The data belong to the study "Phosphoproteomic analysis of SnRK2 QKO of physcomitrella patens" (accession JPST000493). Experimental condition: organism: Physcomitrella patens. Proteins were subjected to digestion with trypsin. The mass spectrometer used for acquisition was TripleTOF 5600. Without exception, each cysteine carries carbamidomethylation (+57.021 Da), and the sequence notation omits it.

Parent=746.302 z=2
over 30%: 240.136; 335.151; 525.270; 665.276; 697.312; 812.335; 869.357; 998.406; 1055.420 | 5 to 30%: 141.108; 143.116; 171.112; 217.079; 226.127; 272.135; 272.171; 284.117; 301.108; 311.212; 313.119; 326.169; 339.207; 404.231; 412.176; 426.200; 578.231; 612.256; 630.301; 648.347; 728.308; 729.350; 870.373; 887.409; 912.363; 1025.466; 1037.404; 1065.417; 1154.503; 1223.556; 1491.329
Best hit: VAS(ph)VGEGFSQDCR
P(correct): 0.99
Modified residues: phosphorylation on S3
Elemental formula: C57H91N18O25PS
Theoretical neutral mass: 1490.5861 Da
Matched intensity: 68%
Measured neutral mass: 1490.589 Da
Residues the ladder does not order: V1-A2, Q10-D11, C12-R13
Interpreted peaks: 143.116 a2, 171.112 b2, 240.136 b3-H3PO4, 335.151 y2, 339.207 b4-H3PO4, 525.270 b6-H3PO4, 578.231 y4, 612.256 y11-H3PO4 2+, 665.276 y5, 697.312 parent-H3PO4 2+, 729.350 b8-H3PO4, 812.335 y6, 869.357 y7, 998.406 y8, 1037.404 y9-H2O, 1055.420 y9, 1154.503 y10